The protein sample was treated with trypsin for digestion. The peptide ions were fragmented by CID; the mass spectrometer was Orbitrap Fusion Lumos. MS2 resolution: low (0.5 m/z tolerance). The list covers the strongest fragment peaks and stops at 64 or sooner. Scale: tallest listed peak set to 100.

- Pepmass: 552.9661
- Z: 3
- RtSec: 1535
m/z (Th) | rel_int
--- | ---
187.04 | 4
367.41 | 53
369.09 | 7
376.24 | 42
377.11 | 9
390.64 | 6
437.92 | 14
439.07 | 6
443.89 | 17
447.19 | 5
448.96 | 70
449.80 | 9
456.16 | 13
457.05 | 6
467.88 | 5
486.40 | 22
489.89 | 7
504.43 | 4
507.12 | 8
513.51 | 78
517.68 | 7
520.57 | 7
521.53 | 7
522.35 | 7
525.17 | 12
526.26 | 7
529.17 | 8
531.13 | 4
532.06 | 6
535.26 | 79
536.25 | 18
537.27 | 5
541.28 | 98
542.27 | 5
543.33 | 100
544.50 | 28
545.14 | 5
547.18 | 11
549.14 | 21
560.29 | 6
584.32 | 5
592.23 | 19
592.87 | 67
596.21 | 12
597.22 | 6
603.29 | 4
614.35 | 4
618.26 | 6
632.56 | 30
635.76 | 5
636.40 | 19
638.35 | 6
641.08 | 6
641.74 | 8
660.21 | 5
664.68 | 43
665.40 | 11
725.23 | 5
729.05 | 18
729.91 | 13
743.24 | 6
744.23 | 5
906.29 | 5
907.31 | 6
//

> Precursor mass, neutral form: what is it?
That works out to 1655.876 Da: (m/z − 1.00728) × 3.

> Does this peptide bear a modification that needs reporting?
The answer is yes: a TMT 6/10/11-plex tag on K10 and a TMT 6/10/11-plex tag on K11.

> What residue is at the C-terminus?
Lysine, K.

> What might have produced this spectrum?
EAEGSSAEYK(+229.16)K(+229.16)
Probability: 99%

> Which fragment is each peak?
376.24 = y1 +K(+229.16), 367.41 = y2++ +K(+229.16), 448.96 = y3++ +Y, 513.51 = y4++ +E, 549.14 = y5++ +A, 592.23 = y6++ +S, 664.68 = y8++ +GS, 729.05 = y9++ +E, 486.40 = y9+++, 641.74 = b10++, 369.09 = b4-H2O, 456.16 = b5-H2O, 547.18 = prec-H2O+++, 377.11 = y1 iso1

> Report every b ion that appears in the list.
b10.

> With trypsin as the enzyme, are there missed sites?
Cleavage did not occur after K10; the total is 1.